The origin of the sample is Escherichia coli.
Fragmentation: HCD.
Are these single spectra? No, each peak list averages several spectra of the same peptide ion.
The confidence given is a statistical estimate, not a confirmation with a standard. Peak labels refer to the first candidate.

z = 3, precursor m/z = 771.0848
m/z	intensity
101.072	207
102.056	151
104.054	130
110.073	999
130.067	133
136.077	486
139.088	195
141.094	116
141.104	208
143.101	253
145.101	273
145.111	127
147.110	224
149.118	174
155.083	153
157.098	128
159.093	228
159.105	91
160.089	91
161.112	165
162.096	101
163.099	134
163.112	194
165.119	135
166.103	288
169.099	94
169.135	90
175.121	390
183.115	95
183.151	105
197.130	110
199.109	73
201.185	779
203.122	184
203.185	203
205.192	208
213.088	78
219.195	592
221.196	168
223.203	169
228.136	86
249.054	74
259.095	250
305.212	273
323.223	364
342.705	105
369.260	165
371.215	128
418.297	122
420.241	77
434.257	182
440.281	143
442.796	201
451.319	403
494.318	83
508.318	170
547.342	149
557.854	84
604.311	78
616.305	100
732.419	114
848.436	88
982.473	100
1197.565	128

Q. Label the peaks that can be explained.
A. y1 = 175.121 | y5 = 604.311 | y7 = 848.436 | y10 = 1197.565 | b1^2 = 369.260 | b2^2 = 442.796 | b3^2 = 508.318 | b4^2 = 557.854 | b7^2 = 732.419 | immonium Q = 101.072 | immonium E = 102.056 | immonium M = 104.054 | immonium Y = 136.077 | cleaved tag = 305.212

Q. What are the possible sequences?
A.
#1 [iTRAQ8plex]-K[iTRAQ8plex]FMVGYEMLAETQR, probability 0.99

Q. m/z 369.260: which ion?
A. That's b1^2 at m/z 369.260, in other words the first residue (K), charge 2+.

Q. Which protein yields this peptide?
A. Galactose-1-phosphate uridylyltransferase (galT, P09148), residues 311 to 324.

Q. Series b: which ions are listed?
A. b1, b2, b3, b4 and b7.